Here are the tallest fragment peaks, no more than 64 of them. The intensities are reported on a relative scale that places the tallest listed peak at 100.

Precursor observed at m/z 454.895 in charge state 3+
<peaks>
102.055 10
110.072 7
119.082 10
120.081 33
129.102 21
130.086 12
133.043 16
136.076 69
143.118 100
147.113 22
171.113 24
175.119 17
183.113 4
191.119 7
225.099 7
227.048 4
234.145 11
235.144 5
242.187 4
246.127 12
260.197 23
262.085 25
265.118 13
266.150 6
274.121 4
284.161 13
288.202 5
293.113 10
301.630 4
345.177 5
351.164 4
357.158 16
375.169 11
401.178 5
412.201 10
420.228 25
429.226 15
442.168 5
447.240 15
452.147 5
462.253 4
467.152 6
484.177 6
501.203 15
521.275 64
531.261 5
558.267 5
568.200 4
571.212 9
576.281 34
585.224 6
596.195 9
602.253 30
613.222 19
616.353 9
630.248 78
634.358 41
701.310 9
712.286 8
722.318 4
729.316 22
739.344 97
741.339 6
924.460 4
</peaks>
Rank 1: NDRDEVLTC[+57.0215]IK
Estimated probability: 99%
Modifications: carbamidomethylation on C9
Elemental formula: C55H95N17O21S
Monoisotopic mass: 1361.6609 Da
Explained intensity: 41%
Bond coverage: 7 of 10
Source protein: MD-2-related lipid-recognition domain-containing protein (LOC100500058, C6SZX0)
Order not fixed by the main ion series: N1-D4
Matched peaks: 630.248 = b5, 521.275 = y4, 634.358 = y5, 602.253 = a5, 420.228 = y3, 260.197 = y2, 729.316 = b6, 147.113 = y1, 129.102 = y1-H2O, 613.222 = b5-NH3, 133.043 = immonium C(cam), 357.158 = internal-LTC[+57.0215]-H2O, 501.203 = b4, 130.086 = y1-NH3, 375.169 = internal-LTC[+57.0215], 102.055 = immonium E, 616.353 = y5-H2O, 712.286 = b6-NH3, 484.177 = b4-NH3, 401.178 = internal-RDE, 242.187 = y2-H2O

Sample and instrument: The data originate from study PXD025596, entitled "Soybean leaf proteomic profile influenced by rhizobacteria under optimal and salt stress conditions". Sample from Glycine max. Leaf protein extracted with a plant total protein kit after methanol/acetone washes, tryptic digestion, shotgun LC-MS/MS on Orbitrap, Mascot search against soybean RefSeq. Sample details: material: leaf; setting: growth chamber, vermiculite; time: 28 days after planting. The peptides come from proteins digested with trypsin. MS/MS acquired on Q Exactive HF.